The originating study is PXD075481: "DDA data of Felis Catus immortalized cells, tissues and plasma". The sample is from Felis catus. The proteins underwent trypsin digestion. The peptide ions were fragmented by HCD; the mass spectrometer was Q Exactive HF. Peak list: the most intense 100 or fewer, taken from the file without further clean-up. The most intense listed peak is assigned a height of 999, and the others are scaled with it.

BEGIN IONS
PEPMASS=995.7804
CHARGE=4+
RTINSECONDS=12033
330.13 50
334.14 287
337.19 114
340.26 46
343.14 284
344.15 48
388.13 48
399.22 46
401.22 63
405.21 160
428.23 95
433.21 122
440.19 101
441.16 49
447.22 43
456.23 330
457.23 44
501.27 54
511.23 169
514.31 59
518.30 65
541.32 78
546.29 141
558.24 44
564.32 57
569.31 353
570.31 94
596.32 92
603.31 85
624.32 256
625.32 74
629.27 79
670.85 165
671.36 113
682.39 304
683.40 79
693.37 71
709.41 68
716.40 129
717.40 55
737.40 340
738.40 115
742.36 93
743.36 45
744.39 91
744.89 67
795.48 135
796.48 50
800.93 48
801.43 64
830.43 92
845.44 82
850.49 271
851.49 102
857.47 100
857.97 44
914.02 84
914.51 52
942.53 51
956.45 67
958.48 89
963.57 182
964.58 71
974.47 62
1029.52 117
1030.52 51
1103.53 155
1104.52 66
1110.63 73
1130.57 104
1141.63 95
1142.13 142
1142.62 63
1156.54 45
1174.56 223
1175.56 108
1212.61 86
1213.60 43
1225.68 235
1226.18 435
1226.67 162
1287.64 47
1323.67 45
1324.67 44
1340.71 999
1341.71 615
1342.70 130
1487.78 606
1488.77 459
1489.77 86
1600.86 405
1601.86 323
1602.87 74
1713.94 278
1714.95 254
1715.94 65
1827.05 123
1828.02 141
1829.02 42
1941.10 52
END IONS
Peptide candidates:
  FADVLGLEEEALGSVPAPACALLLLFPLTAQHENFRK (99%)
PTMs: none | Calculated monoisotopic mass: 3979.0917 Da | Matched intensity: 74% | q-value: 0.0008 | Protein match: Ubiquitin carboxyl-terminal hydrolase (UCHL1, A0ABI7ZPN9) | Residues: 152-188 | Measured neutral mass: 3979.092 Da | Residues the ladder does not order: F1-D3, G13-V15, P16-A17, P18-L22, P27-L28, N34-K37
Annotation: {"330.13": "int. EEA", "334.14": "b3", "337.19": "int. PAPA", "340.26": "int. LLL", "343.14": "int. APAC", "344.15": "int. APAC 13C", "388.13": "int. EEE", "399.22": "int. ADVL", "401.22": "int. CALL", "405.21": "a4", "433.21": "b4", "440.19": "int. PAPAC", "456.23": "int. PACAL", "457.23": "int. PACAL 13C", "511.23": "int. PAPACA", "518.30": "a5", "546.29": "b5", "564.32": "y4", "569.31": "int. PACALL", "570.31": "int. PACALL 13C", "603.31": "b6", "670.85": "y11 2+", "671.36": "y11 2+ 13C", "693.37": "y5", "716.40": "b7", "717.40": "b7 13C", "744.39": "y12 2+", "744.89": "y12 2+ 13C", "800.93": "y13 2+", "830.43": "y6", "845.44": "b8", "857.47": "y14 2+", "857.97": "y14 2+ 13C", "914.02": "y15 2+", "914.51": "y15 2+ 13C", "958.48": "y7", "974.47": "b9", "1029.52": "y8", "1103.53": "b10", "1104.52": "b10 13C", "1130.57": "y9", "1141.63": "y20 2+", "1142.13": "y20 2+ 13C", "1156.54": "b11-H2O", "1174.56": "b11", "1175.56": "b11 13C", "1225.68": "y22 2+", "1226.18": "y22 2+ 13C", "1226.67": "y22 2+ 13C2", "1287.64": "b12", "1323.67": "y11-NH3", "1324.67": "y11-NH3 13C", "1340.71": "y11", "1341.71": "y11 13C", "1342.70": "y11 13C2", "1487.78": "y12", "1488.77": "y12 13C", "1489.77": "y12 13C2", "1600.86": "y13", "1601.86": "y13 13C", "1602.87": "y13 13C2", "1713.94": "y14", "1714.95": "y14 13C", "1827.05": "y15"}